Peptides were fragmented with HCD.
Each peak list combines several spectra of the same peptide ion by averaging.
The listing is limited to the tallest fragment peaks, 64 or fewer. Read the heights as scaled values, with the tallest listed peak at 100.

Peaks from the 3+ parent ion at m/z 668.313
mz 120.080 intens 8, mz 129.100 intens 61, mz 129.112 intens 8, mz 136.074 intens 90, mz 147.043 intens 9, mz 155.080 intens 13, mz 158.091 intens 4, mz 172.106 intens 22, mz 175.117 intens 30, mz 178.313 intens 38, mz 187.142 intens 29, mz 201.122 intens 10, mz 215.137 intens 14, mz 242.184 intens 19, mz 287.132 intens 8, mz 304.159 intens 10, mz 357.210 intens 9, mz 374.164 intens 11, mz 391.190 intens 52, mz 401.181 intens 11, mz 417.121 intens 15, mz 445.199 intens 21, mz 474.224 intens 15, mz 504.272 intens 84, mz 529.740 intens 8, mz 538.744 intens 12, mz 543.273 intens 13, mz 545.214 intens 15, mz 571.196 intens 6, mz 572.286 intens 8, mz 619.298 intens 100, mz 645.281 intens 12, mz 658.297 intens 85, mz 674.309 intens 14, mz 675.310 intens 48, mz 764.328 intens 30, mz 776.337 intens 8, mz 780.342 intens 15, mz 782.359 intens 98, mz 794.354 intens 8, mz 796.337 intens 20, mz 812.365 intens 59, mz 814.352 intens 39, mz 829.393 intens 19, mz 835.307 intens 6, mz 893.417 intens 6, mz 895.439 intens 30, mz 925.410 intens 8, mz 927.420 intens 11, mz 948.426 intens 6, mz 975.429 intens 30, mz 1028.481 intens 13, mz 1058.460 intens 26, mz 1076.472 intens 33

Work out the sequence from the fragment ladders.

For the precursor at m/z 668.313 in charge state 3+, the neutral mass is 2001.917 Da.

y series read C-terminus first; origin at water plus a proton (19.018):
y1 175.117: +156.099 = R
y2 304.159: +129.042 = E
y3 391.190: +87.031 = S
y4 504.272: +113.082 = L/I
y5 619.298: +115.026 = D
y6 782.359: +163.061 = Y
y7 927.420: +145.061 = L/I(+31.99)
y8 1028.481: +101.061 = T
Final y -> MH+: 974.44 = a gap of unknown composition

b ions, from the N-terminus, starting at a proton (1.007):
b2 242.184: +241.177 = a gap (could be K + L/I, in either order)
b3 357.210: +115.026 = D
b ion 543.273: +186.063 = a gap (could be W, or A + D, or E + G, in either order)
b ion 658.297: +115.024 = D
b ion 812.365: +154.068 = a gap (could be G + P, in either order)
b ion 975.429: +163.064 = Y
b ion 1076.472: +101.043 = T

Partial sequence: [241.177]D[186.063]D[154.068]YTL(+31.99)YDLSER. Leu and Ile weigh the same, so both are written L.

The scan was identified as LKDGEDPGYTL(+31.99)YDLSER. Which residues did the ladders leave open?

LK accounts for the 241.177 gap (calc. 241.179).
GE accounts for the 186.063 gap (calc. 186.064).
PG accounts for the 154.068 gap (calc. 154.074).
The whole peptide comes to 2001.917 Da, against 2001.917 measured.

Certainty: 99%
Fragment ions: {"Imm-R": 129.112, "Imm-Y": 136.074, "PG internal": 155.080, "y1-NH3": 158.091, "y1": 175.117, "LS internal": 201.122, "b2": 242.184, "y2-NH3": 287.132, "y2": 304.159, "b3": 357.210, "y3-NH3": 374.164, "y3": 391.190, "DGED internal": 417.121, "y4": 504.272, "b10-H2O++": 529.740, "b10++": 538.744, "b5": 543.273, "y5": 619.298, "b6": 658.297, "y6": 782.359, "b8-H2O": 794.354, "b8": 812.365, "y7": 927.420, "b9": 975.429, "y8": 1028.481, "b10-H2O": 1058.460, "b10": 1076.472}